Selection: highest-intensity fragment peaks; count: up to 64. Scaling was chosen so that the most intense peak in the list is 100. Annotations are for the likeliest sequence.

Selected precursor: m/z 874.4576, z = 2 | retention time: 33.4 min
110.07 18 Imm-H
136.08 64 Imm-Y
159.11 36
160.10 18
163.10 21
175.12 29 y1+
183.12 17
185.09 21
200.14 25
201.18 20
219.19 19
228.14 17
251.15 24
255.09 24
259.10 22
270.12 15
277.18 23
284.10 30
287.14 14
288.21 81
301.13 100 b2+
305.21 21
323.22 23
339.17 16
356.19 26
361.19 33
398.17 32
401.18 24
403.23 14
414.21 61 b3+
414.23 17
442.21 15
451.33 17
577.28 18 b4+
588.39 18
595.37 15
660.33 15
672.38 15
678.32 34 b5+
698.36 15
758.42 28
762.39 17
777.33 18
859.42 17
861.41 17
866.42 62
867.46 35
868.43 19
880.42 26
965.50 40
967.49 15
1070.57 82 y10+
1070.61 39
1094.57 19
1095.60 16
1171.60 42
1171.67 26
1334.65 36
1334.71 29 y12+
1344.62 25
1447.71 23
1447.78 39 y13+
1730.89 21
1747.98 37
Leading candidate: YHLYTPAEVEAVISR (55%)

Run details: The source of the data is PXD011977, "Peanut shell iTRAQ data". The material is from Arachis hypogaea. Conditions of this sample: run type: fraction series; material: shell; extract: high-pH reversed-phase peptide fraction; itraq channels: mixed treatment conditions. Digestion enzyme: trypsin. The mass spectrometer was TripleTOF 5600.